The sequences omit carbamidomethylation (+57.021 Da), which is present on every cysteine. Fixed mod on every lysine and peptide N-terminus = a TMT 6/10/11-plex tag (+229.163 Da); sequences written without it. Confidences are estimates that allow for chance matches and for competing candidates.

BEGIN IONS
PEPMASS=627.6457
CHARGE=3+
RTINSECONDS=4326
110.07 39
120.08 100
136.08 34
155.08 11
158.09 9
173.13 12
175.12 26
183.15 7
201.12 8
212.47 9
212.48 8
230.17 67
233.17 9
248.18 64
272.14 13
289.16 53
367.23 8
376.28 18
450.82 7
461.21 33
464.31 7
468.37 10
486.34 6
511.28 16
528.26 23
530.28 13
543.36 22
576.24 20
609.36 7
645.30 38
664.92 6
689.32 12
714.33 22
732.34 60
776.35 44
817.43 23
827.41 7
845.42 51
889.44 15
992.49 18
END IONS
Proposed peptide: NADDSLFISLDGDNR - 99%
Modified residues: only the fixed ones
Calculated monoisotopic mass: 1879.9115 Da
Matched intensity: 67%
Backbone bonds with an ion: 11 of 14
Neutral mass: 1879.915 Da
Explained peaks:
175.12,y1
289.16,y2
461.21,y4
576.24,y5
689.32,y6
776.35,y7
889.44,y8
530.28,b3
645.30,b4
732.34,b5
845.42,b6
992.49,b7
158.09,y1-NH3
272.14,y2-NH3
714.33,b5-H2O
827.41,b6-H2O
817.43,a6
173.13,int. SL-CO
201.12,int. SL
120.08,imm F
230.17,tag ion

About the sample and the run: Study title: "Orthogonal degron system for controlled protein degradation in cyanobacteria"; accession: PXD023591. Species sampled: Synechococcus elongatus PCC 7942 = FACHB-805. Recorded for this sample: strain: PCC 7942; method: TMT labelling, nanoLC-MS/MS Q Exactive HF-X, HCD DDA; mixed conditions: uninduced, 2 h induced, 4 h induced degron system (3 replicates each). The protease used was trypsin.